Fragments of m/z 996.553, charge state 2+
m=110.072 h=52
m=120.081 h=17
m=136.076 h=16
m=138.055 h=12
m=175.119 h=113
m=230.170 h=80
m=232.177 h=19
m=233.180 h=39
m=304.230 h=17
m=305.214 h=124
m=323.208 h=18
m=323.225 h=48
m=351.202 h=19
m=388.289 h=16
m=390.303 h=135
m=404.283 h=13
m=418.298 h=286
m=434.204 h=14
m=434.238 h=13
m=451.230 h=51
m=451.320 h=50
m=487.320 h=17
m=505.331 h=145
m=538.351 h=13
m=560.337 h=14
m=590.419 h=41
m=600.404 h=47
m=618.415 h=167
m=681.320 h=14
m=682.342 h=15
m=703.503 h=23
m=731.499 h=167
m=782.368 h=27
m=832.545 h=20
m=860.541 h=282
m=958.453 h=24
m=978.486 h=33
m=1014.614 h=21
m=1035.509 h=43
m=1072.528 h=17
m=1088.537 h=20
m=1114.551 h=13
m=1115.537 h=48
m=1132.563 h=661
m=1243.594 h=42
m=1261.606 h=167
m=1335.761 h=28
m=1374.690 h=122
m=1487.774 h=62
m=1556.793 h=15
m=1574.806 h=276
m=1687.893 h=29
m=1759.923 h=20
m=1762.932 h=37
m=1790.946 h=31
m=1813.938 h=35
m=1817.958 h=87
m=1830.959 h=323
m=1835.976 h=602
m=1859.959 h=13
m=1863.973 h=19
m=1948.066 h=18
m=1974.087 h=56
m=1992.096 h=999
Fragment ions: 175.119 [y1 +R] | 451.230 [y3 +FE] | 681.320 [y5 +TE] | 782.368 [y6 +T] | 978.486 [y8 +PV] | 1035.509 [y9 +G] | 1132.563 [y10 +P] | 1261.606 [y11 +E] | 1374.690 [y12 +I] | 1487.774 [y13 +L] | 1574.806 [y14 +S] | 418.298 [b1 +[+304.2071]-I] | 505.331 [b2 +S] | 618.415 [b3 +L] | 731.499 [b4 +I] | 860.541 [b5 +E] | 1014.614 [b7 +PG] | 434.204 [y3-NH3] | 1114.551 [y10-H2O] | 1115.537 [y10-NH3] | 1243.594 [y11-H2O] | 1556.793 [y14-H2O] | 487.320 [b2-H2O] | 600.404 [b3-H2O] | 390.303 [a1] | 590.419 [a3] | 703.503 [a4] | 832.545 [a5] | 1992.096 [p] | 351.202 [PGPV internal] | 120.081 [Imm-F] | 305.214 [cleaved tag]
Shortlist:
1) [+304.2071]-ISLIEPGPVTTEFER | 99%
Modified residues: a TMTpro tag on the N-terminus
Chemical formula: C84[13C]7H147N19[15N]2O28
Calculated monoisotopic mass: 1991.0900 Da
Intensity explained: 70%
Backbone bonds with an ion: 11 of 14
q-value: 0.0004
Protein match: Retinol dehydrogenase 8-like (LOC103058237, A0A9F2R283)
Protein positions: 179-193
Species: Python bivittatus
Measured neutral mass: 1991.091 Da

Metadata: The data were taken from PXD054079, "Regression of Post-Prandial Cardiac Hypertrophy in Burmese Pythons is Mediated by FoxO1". Sample origin: Python bivittatus. The sample: material: heart ventricle tissue; mixed: pooled feeding timepoints (TMT multiplex). The proteins had been digested by trypsin. The mass spectrometer was Q Exactive HF-X. Multiply charged fragments may be listed at their singly charged m/z, since the data were charge-deconvoluted.